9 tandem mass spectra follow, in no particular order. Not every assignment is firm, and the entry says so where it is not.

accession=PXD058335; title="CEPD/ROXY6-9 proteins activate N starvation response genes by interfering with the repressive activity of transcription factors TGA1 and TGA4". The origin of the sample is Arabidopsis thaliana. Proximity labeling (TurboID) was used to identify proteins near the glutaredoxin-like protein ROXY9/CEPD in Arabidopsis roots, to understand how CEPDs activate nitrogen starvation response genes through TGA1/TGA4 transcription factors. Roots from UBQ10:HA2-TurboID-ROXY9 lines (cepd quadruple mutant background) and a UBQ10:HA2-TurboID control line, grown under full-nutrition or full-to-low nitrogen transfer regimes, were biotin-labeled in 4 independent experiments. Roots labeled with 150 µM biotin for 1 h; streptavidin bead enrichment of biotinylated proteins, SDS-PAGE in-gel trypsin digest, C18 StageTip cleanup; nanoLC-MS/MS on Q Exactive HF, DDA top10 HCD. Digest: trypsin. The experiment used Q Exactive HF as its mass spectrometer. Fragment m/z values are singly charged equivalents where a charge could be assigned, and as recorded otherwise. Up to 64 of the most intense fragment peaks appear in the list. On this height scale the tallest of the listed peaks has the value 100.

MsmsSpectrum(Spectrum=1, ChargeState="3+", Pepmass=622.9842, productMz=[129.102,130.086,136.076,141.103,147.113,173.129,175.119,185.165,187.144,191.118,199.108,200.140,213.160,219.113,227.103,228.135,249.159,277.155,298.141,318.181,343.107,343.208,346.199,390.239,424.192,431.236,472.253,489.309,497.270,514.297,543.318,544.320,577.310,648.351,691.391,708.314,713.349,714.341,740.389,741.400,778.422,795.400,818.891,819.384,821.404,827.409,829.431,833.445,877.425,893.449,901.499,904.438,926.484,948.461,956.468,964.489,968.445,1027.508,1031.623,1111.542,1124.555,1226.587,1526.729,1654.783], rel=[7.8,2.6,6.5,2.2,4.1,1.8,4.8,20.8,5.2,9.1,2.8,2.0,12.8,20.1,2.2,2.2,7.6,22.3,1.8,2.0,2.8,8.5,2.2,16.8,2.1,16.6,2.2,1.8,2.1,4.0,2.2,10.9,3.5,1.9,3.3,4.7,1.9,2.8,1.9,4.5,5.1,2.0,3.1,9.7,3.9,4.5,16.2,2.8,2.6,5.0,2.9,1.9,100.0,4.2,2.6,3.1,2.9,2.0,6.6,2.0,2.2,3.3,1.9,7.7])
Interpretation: IVQS[Formyl]GKDFADSFLGAQR - moderate; or IVQSGK[Formyl]DFADSFLGAQR - very low
Positional isomers that this scan does not fully resolve.
Labelled peaks under the best match: {"185.165": "a2", "431.236": "y4", "213.160": "b2", "544.320": "y5", "819.384": "y15-NH3++", "1654.783": "y15", "778.422": "y7", "893.449": "y8", "175.119": "y1", "691.391": "y6", "1226.587": "y11", "818.891": "y15-H2O++", "964.489": "y9", "877.425": "y16++", "346.199": "y6++", "318.181": "internal FLG", "1111.542": "y10", "1526.729": "y14"}

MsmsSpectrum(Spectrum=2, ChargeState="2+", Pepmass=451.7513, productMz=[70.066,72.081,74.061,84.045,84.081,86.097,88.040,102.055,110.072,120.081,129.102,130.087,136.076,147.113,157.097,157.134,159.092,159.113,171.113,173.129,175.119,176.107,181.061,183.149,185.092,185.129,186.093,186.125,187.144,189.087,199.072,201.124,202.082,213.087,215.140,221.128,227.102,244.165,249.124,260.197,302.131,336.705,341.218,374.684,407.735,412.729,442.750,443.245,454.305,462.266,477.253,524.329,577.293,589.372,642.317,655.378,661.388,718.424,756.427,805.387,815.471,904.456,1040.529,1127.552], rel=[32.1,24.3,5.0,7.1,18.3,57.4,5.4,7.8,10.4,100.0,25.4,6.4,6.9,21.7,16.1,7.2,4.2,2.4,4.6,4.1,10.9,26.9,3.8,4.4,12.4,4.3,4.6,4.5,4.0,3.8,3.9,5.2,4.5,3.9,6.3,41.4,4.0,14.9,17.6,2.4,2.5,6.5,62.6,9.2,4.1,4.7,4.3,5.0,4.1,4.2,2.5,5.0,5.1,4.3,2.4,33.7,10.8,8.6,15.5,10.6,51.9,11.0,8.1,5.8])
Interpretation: SPELQSIK with an M+1 precursor - very low
Labelled peaks: {"86.097": "immonium L/I", "70.066": "immonium P", "129.102": "y1-H2O", "147.113": "y1", "84.081": "immonium K-NH3", "157.097": "a2", "185.092": "b2", "102.055": "immonium E", "84.045": "immonium E-H2O", "130.087": "y1-NH3", "407.735": "y7++", "260.197": "y2", "642.317": "b6"}

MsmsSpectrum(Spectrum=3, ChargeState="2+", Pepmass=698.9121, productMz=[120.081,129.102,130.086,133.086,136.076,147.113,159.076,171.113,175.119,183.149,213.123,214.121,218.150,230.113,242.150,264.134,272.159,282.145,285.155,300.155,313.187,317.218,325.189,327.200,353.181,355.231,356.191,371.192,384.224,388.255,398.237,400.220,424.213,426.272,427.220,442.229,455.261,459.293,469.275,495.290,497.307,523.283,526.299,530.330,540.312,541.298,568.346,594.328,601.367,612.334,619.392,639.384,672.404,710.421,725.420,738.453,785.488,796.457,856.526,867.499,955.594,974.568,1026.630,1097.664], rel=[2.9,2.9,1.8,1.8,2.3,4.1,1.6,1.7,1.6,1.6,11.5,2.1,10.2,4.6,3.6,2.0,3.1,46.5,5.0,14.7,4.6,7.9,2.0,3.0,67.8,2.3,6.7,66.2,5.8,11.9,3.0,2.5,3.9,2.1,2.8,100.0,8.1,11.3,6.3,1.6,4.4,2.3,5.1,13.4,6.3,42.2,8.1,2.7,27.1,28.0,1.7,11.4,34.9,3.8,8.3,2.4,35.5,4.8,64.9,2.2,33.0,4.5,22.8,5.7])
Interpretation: [Formyl]-LASAAVAIAAAAAVAK - high
Error: +0.8 ppm | Residues the ladder does not order: L1-A2
Labelled peaks: {"442.229": "b5", "353.181": "b4-H2O", "371.192": "b4", "856.526": "y10", "282.145": "b3-H2O", "541.298": "b6", "785.488": "y9", "672.404": "y8", "955.594": "y11", "612.334": "b7", "601.367": "y7", "1026.630": "y12", "300.155": "b3", "530.330": "y6", "388.255": "y4", "213.123": "b2", "459.293": "y5", "218.150": "y2", "725.420": "b8", "317.218": "y3", "1097.664": "y13", "285.155": "internal AAAA", "796.457": "b9", "313.187": "internal AAVA", "230.113": "internal ASA", "147.113": "y1", "242.150": "internal AAV", "272.159": "a3", "129.102": "y1-H2O", "594.328": "b7-H2O", "523.283": "b6-H2O", "867.499": "b10", "130.086": "y1-NH3", "171.113": "internal AV", "159.076": "internal AS"}

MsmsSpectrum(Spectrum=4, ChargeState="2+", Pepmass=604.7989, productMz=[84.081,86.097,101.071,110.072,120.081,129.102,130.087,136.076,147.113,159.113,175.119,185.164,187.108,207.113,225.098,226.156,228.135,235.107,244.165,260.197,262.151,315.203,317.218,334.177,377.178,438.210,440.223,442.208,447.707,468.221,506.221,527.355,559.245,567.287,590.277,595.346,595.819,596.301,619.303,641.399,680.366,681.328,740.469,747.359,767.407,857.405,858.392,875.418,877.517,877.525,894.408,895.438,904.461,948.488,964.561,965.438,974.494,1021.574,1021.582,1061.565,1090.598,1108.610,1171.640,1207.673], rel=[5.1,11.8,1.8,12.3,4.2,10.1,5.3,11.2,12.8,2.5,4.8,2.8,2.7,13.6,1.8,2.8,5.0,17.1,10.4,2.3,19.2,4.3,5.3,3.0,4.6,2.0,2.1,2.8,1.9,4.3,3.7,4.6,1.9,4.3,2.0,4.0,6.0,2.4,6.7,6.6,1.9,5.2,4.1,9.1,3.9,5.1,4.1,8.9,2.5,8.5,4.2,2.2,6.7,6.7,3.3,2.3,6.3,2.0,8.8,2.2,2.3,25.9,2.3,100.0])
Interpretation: AYVQQLES[Formyl]SR - moderate; or AYVQQLESS[Formyl]R - very low
Positional isomers that this scan does not fully resolve.
Labelled peaks under the best match: {"262.151": "y2", "235.107": "b2", "207.113": "a2", "86.097": "immonium L/I", "136.076": "immonium Y", "747.359": "y6", "875.418": "y7", "619.303": "y5", "974.494": "y8", "857.405": "y7-H2O", "175.119": "y1", "377.178": "y3", "858.392": "y7-NH3", "506.221": "y4", "334.177": "b3", "438.210": "y7++", "101.071": "immonium Q"}

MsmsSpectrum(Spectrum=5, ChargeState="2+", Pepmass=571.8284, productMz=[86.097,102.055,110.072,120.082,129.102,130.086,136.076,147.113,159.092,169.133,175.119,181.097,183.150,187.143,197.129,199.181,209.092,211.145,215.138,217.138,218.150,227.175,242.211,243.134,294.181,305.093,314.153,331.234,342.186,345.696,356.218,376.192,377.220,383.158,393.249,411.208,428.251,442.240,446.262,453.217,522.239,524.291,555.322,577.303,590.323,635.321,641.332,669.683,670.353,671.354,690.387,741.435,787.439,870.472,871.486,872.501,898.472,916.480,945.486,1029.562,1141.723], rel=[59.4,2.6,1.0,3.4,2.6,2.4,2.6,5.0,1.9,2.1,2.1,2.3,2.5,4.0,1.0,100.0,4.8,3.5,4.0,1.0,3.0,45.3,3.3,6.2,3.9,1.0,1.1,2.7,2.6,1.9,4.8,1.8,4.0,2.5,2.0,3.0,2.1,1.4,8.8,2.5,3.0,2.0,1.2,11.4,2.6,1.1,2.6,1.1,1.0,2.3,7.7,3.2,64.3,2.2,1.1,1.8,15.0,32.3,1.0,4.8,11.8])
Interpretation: LIEPLMS[Formyl]LAK - high
Error: +0.5 ppm | Residues the ladder does not order: none
Labelled peaks: {"199.181": "a2", "787.439": "y7", "86.097": "immonium L/I", "227.175": "b2", "916.480": "y8", "898.472": "y8-H2O", "577.303": "y5", "446.262": "y4", "690.387": "y6", "243.134": "internal IE", "147.113": "y1", "356.218": "b3", "1029.562": "y9", "215.138": "internal IE-CO", "211.145": "internal PL", "218.150": "y2", "331.234": "y3", "129.102": "y1-H2O", "342.186": "internal PLM", "102.055": "immonium E", "641.332": "internal PLMS[Formyl]LA", "183.150": "internal PL-CO", "130.086": "y1-NH3", "428.251": "y4-H2O", "345.696": "y6++"}

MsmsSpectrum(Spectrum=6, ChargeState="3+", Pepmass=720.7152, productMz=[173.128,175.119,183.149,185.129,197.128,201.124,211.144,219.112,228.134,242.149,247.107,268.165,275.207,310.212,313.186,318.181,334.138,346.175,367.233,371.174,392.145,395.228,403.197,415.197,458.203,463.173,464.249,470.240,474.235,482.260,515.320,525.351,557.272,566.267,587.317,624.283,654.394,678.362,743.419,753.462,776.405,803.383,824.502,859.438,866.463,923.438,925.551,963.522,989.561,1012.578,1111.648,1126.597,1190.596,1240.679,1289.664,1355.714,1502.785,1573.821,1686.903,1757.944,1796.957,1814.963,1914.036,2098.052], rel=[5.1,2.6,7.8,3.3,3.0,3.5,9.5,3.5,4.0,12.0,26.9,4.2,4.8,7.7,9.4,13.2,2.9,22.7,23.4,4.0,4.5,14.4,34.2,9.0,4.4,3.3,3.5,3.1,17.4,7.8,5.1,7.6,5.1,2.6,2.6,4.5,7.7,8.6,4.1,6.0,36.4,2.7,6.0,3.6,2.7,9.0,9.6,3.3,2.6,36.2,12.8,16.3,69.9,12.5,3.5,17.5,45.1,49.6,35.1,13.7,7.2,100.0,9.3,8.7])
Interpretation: [Formyl]-FAVGALAFDEVSTAVEHLKK - high
Error: -1.2 ppm | Residues the ladder does not order: F1-A2, H17-L18
Labelled peaks: {"1814.963": "y17", "1573.821": "y14", "1502.785": "y13", "1012.578": "y9", "1686.903": "y15", "403.197": "b4", "247.107": "b2", "346.175": "b3", "1355.714": "y12", "474.235": "b5", "1757.944": "y16", "318.181": "a3", "1111.648": "y10", "1240.679": "y11", "242.149": "internal GAL", "925.551": "y8", "313.186": "internal GALA", "1914.036": "y18", "678.362": "y12++", "654.394": "y5", "525.351": "y4", "1796.957": "y17-H2O", "824.502": "y7", "753.462": "y6", "275.207": "y2", "392.145": "internal FDE", "228.134": "internal AVG", "219.112": "a2", "185.129": "internal AL", "334.138": "internal AFD", "587.317": "b6"}

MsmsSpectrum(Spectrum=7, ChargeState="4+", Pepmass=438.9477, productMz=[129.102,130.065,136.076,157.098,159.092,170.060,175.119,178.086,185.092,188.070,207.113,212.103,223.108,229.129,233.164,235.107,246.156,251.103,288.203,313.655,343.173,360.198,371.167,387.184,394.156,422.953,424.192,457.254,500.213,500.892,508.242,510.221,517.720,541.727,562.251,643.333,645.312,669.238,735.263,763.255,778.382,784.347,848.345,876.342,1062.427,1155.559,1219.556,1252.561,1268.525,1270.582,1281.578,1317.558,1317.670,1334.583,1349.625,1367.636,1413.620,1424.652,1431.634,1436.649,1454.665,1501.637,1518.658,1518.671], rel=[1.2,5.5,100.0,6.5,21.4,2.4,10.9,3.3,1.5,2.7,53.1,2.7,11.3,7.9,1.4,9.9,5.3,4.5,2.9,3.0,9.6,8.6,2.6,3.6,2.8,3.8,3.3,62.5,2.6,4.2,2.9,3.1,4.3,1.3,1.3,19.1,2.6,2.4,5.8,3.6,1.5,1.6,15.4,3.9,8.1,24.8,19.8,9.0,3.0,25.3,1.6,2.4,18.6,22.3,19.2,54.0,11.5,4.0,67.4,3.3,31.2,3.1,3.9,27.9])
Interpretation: AYSPDFMFIWPNAR plus a potassium ion in place of a proton (+37.956 Da), site not determined - high
Labelled peaks: {"136.076": "immonium Y", "1431.634": "y11", "457.254": "y4", "207.113": "a2", "1334.583": "y10", "159.092": "immonium W", "643.333": "y5", "1413.620": "y11-H2O", "223.108": "internal YS-CO", "175.119": "y1", "235.107": "b2", "343.173": "y3-NH3", "360.198": "y3", "229.129": "y4++", "157.098": "internal SP-CO", "246.156": "y2", "251.103": "internal YS", "1518.658": "y12", "1501.637": "y12-NH3", "313.655": "y5-NH3++", "212.103": "internal PN", "1317.558": "y10-NH3", "185.092": "internal SP"}

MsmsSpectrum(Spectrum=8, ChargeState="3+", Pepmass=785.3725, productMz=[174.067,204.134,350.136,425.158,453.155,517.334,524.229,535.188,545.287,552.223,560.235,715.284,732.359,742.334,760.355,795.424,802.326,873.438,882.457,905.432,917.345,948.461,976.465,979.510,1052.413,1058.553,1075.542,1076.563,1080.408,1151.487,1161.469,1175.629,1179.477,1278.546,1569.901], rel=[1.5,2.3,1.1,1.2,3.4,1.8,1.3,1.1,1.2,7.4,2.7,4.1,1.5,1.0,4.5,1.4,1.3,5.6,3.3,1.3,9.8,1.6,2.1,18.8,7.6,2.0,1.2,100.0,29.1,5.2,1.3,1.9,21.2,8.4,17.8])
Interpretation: MD[Dehydrated]SHVYSDYVVPPSYDSLLGK - moderate; or MDS[Dehydrated]HVYSDYVVPPSYDSLLGK - very low
Positional isomers that this scan does not fully resolve.
Labelled peaks under the best match: {"1076.563": "y10", "1080.408": "b9", "1179.477": "b10", "979.510": "y9", "917.345": "b8", "1278.546": "b11", "1052.413": "a9", "552.223": "b5", "1151.487": "a10", "715.284": "b6", "453.155": "b4", "882.457": "y8", "560.235": "internal PPSYD", "204.134": "y2", "1058.553": "y10-H2O", "1175.629": "y11", "517.334": "y5", "795.424": "y7", "1161.469": "b10-H2O", "802.326": "b7", "524.229": "a5", "425.158": "a4"}

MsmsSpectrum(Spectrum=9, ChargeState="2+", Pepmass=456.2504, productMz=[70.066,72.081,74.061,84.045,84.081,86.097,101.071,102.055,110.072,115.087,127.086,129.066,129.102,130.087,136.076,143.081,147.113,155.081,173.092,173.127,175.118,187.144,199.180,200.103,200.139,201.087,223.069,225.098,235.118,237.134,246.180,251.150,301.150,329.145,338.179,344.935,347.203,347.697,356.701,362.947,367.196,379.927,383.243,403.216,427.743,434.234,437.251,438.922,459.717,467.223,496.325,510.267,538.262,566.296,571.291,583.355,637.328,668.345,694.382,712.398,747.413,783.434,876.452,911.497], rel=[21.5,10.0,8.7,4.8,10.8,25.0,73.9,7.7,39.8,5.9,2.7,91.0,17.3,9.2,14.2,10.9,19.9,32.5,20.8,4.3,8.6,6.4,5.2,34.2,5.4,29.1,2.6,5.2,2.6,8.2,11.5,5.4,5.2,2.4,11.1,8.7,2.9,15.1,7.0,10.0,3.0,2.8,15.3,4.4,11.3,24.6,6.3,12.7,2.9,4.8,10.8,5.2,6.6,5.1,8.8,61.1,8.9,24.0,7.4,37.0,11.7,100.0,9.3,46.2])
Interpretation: GAAESLHVK - very high
Error: -1.1 ppm | Cleavage: one end was not made by the enzyme | Residues the ladder does not order: none
Labelled peaks: {"783.434": "y7", "129.066": "b2", "101.071": "a2", "583.355": "y5", "911.497": "precursor", "110.072": "immonium H", "712.398": "y6", "200.103": "b3", "201.087": "internal AE", "86.097": "immonium L/I", "173.092": "internal AE-CO", "147.113": "y1", "129.102": "y1-H2O", "383.243": "y3", "347.697": "y6-H2O++", "246.180": "y2", "427.743": "y8++", "338.179": "internal SLH", "143.081": "internal AA", "84.081": "immonium K-NH3", "496.325": "y4", "72.081": "immonium V", "130.087": "y1-NH3", "237.134": "internal HV", "102.055": "immonium E", "694.382": "y6-H2O", "356.701": "y6++", "437.251": "internal SLHV", "115.087": "internal AA-CO", "251.150": "internal LH", "301.150": "a4", "84.045": "immonium E-H2O", "467.223": "internal ESLH", "329.145": "b4"}